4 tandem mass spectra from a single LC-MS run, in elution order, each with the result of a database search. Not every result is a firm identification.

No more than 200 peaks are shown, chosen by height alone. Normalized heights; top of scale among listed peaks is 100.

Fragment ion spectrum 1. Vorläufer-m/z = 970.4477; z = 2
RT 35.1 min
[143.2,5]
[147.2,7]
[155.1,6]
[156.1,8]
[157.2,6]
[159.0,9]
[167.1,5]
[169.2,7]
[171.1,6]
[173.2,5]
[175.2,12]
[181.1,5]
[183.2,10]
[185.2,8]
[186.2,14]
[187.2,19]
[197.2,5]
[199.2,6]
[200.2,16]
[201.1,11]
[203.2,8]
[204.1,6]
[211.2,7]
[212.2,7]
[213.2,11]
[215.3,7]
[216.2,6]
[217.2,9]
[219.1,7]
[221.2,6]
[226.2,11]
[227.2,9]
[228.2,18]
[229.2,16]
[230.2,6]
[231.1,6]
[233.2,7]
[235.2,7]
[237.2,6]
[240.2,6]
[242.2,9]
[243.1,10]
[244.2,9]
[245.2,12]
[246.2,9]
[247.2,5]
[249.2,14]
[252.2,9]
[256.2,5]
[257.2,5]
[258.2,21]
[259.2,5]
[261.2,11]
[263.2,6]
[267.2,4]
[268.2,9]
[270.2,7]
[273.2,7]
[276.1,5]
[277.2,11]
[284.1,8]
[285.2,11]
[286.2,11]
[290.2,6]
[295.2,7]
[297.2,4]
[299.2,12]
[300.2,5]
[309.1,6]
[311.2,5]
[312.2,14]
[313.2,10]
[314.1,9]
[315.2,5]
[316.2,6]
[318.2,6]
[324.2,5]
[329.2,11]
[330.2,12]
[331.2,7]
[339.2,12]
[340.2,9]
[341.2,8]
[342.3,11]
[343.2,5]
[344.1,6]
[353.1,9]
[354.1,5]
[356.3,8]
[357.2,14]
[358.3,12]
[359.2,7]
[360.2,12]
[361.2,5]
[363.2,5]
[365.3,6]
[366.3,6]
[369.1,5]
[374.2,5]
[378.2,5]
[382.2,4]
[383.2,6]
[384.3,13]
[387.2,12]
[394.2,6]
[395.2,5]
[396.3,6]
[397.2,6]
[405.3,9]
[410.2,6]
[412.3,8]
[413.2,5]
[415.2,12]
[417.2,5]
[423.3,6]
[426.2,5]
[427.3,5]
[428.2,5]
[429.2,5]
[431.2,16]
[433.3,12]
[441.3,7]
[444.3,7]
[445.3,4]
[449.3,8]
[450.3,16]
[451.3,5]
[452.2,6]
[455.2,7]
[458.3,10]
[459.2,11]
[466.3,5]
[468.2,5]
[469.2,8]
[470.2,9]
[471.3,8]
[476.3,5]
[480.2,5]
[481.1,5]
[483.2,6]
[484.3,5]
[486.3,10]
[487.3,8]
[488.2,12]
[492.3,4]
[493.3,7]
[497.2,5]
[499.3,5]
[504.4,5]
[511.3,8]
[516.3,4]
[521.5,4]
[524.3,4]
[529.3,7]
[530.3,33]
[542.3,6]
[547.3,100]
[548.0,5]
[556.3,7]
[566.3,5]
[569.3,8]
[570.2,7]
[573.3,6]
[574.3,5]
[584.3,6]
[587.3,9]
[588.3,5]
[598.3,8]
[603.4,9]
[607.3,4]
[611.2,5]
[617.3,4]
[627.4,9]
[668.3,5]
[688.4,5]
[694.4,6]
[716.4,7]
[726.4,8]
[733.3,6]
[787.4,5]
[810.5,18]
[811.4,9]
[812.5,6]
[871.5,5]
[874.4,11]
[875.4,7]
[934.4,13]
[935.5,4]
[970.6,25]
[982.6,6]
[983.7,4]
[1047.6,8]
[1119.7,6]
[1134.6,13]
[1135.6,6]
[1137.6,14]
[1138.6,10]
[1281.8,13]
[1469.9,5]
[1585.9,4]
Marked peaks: 175.2 y1, 200.2 a2, 211.2 b2-NH3, 228.2 b2, 246.2 y2, 339.2 b3-NH3, 356.3 b3, 357.2 y3-H2O, 486.3 y4-H2O, 504.4 y4, 530.3 a5, 603.4 y5, 934.4 y8, 935.5 y8 isotope, 1047.6 y9, 1134.6 y10, 1135.6 y10 isotope, 1281.8 y11
Sequence: NLQDSTFSISEDVEEAR (99%)
Modifications: none; Elemental formula: C80H126N22O34; Error: +0.1 ppm; Taxon: Apis mellifera

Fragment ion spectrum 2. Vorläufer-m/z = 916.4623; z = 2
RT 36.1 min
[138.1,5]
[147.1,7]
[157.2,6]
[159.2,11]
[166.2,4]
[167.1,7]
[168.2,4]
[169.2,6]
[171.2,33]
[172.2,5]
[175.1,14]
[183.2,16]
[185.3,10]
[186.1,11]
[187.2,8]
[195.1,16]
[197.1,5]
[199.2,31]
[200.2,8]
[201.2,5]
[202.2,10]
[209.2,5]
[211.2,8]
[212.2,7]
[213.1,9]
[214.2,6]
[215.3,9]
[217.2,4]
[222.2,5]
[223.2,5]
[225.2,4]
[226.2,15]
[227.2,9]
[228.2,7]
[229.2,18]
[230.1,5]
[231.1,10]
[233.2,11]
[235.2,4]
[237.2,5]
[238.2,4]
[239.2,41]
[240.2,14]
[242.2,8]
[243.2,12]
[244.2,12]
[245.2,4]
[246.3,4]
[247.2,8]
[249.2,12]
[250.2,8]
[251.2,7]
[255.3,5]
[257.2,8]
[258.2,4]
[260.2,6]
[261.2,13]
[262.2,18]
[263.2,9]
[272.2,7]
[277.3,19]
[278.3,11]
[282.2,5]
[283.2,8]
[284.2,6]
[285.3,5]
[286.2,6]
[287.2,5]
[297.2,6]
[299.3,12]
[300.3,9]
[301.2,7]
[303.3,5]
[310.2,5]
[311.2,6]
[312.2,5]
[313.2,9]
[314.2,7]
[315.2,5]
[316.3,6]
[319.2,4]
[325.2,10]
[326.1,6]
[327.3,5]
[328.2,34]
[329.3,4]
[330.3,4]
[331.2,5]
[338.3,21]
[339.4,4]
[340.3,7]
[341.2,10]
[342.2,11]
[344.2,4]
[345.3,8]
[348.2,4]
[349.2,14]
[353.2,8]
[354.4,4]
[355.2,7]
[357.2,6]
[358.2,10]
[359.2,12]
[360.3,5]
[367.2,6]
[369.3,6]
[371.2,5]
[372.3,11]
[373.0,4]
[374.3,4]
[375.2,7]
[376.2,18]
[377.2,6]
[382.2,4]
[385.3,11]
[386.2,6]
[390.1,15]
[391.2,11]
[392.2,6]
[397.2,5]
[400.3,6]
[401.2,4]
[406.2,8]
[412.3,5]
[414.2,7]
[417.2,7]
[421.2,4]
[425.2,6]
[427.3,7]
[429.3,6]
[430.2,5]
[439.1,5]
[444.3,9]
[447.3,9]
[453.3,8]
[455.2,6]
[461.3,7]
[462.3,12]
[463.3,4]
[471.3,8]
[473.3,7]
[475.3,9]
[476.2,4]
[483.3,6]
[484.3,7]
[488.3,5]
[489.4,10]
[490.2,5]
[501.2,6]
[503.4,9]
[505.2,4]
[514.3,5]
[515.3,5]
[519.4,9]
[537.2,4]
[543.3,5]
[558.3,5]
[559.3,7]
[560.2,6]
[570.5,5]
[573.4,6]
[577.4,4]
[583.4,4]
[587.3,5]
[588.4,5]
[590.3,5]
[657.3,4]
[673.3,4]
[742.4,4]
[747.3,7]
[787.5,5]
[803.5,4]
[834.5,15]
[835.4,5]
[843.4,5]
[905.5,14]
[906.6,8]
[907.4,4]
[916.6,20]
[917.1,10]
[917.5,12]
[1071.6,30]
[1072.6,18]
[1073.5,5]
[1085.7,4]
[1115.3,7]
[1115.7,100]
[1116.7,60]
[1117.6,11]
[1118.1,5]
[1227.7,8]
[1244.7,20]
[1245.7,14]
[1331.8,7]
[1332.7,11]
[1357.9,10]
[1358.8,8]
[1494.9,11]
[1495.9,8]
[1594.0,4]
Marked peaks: 157.2 y1-H2O, 171.2 a2, 175.1 y1, 199.2 b2, 262.2 y2, 310.2 b3-H2O, 328.2 b3, 391.2 y3, 444.3 y4-H2O or y9-H2O 2+, 447.3 a4, 462.3 y4, 463.3 y4 isotope, 475.3 b4, 559.3 y5-NH3, 747.3 y7, 834.5 y8, 835.4 y8 isotope, 905.5 y9, 906.6 y9 isotope, 1085.7 b10, 1115.7 y11, 1116.7 y11 isotope, 1244.7 y12, 1245.7 y12 isotope
Sequence: VVEFLEPIASGNNAESR (99%)
Modifications: none; Elemental formula: C79H126N22O28; Error: -0.6 ppm; Taxon: Apis mellifera

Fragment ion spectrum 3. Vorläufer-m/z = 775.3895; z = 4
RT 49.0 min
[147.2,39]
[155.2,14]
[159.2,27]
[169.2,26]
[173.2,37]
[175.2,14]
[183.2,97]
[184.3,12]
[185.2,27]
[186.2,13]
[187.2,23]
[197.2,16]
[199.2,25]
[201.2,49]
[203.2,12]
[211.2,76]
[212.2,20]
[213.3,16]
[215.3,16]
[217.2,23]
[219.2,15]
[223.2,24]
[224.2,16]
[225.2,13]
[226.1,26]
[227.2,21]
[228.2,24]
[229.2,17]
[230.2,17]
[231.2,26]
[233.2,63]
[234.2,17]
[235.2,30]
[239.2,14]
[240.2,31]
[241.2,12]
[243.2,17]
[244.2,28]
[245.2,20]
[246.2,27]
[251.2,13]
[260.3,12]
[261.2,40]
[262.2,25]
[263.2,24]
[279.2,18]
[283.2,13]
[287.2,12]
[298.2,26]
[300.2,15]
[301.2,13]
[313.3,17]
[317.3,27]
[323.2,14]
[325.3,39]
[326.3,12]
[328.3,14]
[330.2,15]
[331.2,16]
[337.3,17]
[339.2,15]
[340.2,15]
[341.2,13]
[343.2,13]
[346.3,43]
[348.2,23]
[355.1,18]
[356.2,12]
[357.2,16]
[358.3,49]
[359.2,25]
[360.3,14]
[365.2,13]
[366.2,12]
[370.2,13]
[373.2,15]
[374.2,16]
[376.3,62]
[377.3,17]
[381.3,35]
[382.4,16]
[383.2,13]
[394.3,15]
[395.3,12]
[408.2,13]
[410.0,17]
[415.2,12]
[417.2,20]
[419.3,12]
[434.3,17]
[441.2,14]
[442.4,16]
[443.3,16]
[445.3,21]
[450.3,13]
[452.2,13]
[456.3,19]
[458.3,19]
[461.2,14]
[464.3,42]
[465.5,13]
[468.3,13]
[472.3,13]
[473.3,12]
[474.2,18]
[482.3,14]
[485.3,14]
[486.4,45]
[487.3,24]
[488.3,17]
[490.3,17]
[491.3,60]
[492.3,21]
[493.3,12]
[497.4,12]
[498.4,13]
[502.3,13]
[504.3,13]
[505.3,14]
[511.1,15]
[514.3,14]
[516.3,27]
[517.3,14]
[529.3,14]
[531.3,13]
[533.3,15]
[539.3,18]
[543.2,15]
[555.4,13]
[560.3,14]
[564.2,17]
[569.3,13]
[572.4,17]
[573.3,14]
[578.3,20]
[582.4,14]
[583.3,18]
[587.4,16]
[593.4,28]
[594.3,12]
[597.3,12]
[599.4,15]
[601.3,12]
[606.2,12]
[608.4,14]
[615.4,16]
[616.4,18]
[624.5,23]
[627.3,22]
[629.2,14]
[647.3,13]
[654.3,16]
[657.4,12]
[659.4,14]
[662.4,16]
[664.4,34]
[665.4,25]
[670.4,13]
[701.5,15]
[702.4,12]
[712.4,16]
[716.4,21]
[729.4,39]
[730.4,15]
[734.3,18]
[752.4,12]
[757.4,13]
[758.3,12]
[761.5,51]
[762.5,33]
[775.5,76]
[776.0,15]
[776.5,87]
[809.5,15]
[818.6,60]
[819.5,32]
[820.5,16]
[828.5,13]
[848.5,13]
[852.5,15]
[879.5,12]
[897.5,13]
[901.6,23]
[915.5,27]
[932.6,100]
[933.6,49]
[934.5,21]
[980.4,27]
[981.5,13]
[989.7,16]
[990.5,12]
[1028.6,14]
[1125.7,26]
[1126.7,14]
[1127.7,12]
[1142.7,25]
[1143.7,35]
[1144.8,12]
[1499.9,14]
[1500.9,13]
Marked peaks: 147.2 y1, 173.2 a2, 183.2 b2-H2O, 201.2 b2, 246.2 y2, 317.3 y3, 346.3 b3-H2O, 381.3 y7 2+, 461.2 b4, 464.3 y4, 465.5 y4 isotope, 593.4 y5, 594.3 y5 isotope, 624.5 b5 or y17 3+, 664.4 y6, 761.5 y7, 818.6 y8, 819.5 y8 isotope, 932.6 y9, 933.6 y9 isotope, 1028.6 b9 or y10-NH3, 1125.7 y11-NH3, 1126.7 y11-NH3 isotope, 1142.7 y11, 1499.9 y14, 1500.9 y14 isotope
Sequence: ISYPYDDSSSIDQKPLFPLNGPAEFAVK (90%)
Modifications: none; Elemental formula: C143H212N32O45; Error: +0.1 ppm; Taxon: Apis mellifera

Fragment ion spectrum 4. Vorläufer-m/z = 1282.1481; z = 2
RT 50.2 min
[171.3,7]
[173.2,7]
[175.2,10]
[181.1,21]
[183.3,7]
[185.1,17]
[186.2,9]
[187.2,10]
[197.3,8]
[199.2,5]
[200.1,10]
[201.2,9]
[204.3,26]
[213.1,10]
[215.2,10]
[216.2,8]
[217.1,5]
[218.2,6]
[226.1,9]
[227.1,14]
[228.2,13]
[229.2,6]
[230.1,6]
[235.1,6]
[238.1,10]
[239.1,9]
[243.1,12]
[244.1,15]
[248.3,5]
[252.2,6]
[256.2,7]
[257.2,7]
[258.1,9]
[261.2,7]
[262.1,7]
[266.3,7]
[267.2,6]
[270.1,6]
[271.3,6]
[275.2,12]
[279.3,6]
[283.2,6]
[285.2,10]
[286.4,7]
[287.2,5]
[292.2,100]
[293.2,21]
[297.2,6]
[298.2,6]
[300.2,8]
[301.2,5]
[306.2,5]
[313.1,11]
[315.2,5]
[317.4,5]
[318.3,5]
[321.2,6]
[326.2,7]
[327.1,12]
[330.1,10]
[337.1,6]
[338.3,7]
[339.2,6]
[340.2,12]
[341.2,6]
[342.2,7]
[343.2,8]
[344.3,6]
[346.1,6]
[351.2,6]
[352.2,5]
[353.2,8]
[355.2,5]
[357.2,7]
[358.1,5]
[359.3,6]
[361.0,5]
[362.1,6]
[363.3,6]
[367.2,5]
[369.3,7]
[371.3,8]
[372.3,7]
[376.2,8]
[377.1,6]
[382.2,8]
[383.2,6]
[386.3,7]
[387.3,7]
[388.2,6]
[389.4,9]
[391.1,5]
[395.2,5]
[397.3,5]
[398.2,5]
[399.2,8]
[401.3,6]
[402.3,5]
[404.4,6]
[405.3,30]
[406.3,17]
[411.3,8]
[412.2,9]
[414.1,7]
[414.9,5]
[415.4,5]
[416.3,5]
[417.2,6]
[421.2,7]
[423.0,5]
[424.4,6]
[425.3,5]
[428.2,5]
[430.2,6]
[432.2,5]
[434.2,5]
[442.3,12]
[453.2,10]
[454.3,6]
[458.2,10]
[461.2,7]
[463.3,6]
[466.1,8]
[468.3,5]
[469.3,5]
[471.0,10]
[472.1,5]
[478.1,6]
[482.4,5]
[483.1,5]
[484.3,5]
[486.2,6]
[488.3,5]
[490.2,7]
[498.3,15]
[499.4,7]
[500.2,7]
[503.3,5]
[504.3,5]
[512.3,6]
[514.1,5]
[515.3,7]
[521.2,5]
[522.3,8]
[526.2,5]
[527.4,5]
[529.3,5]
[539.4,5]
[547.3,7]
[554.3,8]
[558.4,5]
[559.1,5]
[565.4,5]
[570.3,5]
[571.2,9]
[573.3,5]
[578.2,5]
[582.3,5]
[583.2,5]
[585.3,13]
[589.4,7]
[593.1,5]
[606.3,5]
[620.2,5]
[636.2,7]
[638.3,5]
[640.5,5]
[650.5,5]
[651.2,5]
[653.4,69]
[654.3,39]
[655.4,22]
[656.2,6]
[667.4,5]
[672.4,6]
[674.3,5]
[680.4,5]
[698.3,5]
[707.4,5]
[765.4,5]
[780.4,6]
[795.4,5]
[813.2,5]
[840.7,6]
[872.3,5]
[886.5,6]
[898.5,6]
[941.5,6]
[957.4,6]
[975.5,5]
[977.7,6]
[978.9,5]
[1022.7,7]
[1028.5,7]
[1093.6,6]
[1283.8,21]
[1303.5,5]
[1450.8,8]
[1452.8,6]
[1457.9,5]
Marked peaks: 175.2 y1, 275.2 b2-NH3, 292.2 b2, 338.3 y2, 405.3 b3, 653.4 y5, 654.3 y5 isotope
Sequence: YQIVPSALEIFSTSMKDPAFYR (60%)

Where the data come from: Taxon: Apis mellifera. Recorded for this sample: material: hemocytes; extract: cell-surface tryptic shaving peptides. Proteins were proteolysed with trypsin. These are HCD spectra acquired on Orbitrap Exploris 240. Fragment masses are of low resolution, good to about 0.5 m/z.